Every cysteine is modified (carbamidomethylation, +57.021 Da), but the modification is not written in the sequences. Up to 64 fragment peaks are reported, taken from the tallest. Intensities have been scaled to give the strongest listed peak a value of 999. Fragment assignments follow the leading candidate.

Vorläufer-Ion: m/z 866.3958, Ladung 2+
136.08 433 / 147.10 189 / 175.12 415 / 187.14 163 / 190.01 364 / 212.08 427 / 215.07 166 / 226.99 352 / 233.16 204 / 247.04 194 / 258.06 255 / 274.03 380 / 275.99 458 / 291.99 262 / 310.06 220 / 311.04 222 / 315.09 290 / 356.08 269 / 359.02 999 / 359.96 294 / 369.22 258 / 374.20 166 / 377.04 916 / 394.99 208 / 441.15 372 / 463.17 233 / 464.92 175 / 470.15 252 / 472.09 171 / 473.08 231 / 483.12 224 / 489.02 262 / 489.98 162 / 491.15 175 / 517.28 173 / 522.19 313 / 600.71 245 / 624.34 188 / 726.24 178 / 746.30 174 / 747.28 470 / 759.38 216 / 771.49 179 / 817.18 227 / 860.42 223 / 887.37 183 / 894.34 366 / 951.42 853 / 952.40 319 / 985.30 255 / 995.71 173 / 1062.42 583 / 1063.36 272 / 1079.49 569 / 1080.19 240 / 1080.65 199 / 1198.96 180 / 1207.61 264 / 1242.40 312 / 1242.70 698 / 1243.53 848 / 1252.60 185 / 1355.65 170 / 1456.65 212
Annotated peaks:
y_1+ +R 175.12
y_2+ +V 274.03
y_6+ 747.28
y_7+ +F 894.34
y_8+ +G 951.42
y_9+ +Q 1079.49
y_10+ +Y 1242.70
y_11+ +I 1355.65
y_12+ +T 1456.65
b_2+ +CD 275.99
b_3+ +T 377.04
b_8+ 985.30
y_3-H2O+ 369.22
y_9-NH3+ 1062.42
b_2-H2O+ 258.06
b_3-H2O+ 359.02
b_4-H2O+ 472.09
b_4-NH3+ 473.08
imm(Y) 136.08
b_3-H2O+ iso1 359.96
y_8+ iso1 952.40
y_9-NH3+ iso1 1063.36
Leading candidate: CDTIYQGFAECLVR, 99%
Formula: C74H114N20O24S2
Monoisotopic mass: 1730.7756 Da
Intensity explained: 48%
Cleavages seen: 9 of 13
Order not shown by the fragments: C1-D2, A9-L12

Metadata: Proteins were subjected to digestion with trypsin. The peptide ions were fragmented by HCD. Fragments were measured at unit resolution, so match them within 0.5 m/z.